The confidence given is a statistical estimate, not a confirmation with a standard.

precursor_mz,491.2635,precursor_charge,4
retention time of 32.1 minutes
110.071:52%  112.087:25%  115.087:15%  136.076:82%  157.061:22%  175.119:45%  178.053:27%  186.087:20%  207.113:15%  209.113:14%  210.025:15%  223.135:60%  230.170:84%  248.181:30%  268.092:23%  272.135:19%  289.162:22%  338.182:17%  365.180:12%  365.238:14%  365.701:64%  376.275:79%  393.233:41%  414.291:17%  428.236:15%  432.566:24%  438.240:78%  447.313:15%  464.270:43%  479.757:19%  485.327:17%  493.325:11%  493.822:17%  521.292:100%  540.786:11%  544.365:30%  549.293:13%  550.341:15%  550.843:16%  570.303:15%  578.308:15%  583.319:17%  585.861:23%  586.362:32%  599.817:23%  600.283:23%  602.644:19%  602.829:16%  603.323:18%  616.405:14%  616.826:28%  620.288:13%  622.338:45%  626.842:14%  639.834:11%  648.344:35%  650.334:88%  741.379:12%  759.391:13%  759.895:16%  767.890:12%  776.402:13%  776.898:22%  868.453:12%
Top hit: [+229.1629]-YAGEPTRVEIGDRNR
Probability: 0.99
Could also be: none
Modified residues: a TMT 6/10/11-plex tag on the N-terminus
Monoisotopic mass: 1961.0282 Da
Cleavages seen: 9 of 14
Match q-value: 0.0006
Order not shown by the fragments: P5-R7, V8-E9, I10-D12
Identified fragments:
* 521.292 = b3
* 650.334 = b4
* 230.170 = tag ion
* 136.076 = Imm-Y
* 438.240 = y11^3
* 365.701 = y6^2
* 223.135 = y3^2
* 175.119 = y1
* 622.338 = a4
* 464.270 = b2
* 393.233 = b1
* 648.344 = y11-NH3^2
* 616.826 = b9^2
* 112.087 = Imm-R-NH3
* 599.817 = y10-NH3^2
* 600.283 = y5-NH3
* 776.898 = y14-NH3^2
* 289.162 = y2
* 479.757 = y8^2
* 272.135 = y2-NH3
* 583.319 = internal PTRVE
* 759.895 = b12^2 M+1
* 428.236 = y3-NH3
* 365.238 = a1
* 549.293 = y9-NH3^2
* 759.391 = b12^2
* 776.402 = y14-H2O^2
* 741.379 = y13-NH3^2

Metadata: The digestion used trypsin.